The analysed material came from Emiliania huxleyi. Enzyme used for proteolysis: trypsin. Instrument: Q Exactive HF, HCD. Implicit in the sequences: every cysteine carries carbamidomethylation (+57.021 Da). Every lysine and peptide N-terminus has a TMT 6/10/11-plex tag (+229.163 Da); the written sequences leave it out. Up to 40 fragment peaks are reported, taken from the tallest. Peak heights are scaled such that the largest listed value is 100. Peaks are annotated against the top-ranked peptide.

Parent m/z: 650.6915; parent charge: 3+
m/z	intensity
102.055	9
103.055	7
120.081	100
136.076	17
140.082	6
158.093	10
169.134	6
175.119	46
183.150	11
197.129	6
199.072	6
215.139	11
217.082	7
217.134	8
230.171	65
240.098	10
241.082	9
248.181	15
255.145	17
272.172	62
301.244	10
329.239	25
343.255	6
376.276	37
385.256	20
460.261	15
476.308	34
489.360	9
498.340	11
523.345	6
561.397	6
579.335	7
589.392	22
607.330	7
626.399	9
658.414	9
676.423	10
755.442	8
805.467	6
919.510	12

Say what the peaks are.
175.119 -> y(1) +R | 272.172 -> y(2) +P | 385.256 -> y(3) +L | 498.340 -> y(4) +L | 626.399 -> y(5) +Q | 755.442 -> y(6) +E | 329.239 -> b(1) +V | 476.308 -> b(2) +F | 589.392 -> b(3) +I | 676.423 -> b(4) +S | 805.467 -> b(5) +E | 919.510 -> b(6) +N | 158.093 -> y(1)-NH3 | 255.145 -> y(2)-NH3 | 658.414 -> b(4)-H2O | 301.244 -> a(1) | 561.397 -> a(3) | 199.072 -> int SE-H2O | 217.082 -> int SE | 102.055 -> imm(E) | 120.081 -> imm(F) | 230.171 -> cleaved tag

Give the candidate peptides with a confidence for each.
{"VFISENFEEQLLPR": "99%"}

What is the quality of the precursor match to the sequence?
The theoretical value, m/z 650.6893, yields a relative error of +3.4 ppm.

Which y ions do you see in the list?
y1, y2, y3, y4, y5 and y6.

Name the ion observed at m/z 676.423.
Assignment for m/z 676.423: b(4), i.e. the first 4 residues (VFIS), charge 1+.

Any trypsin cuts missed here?
It has none.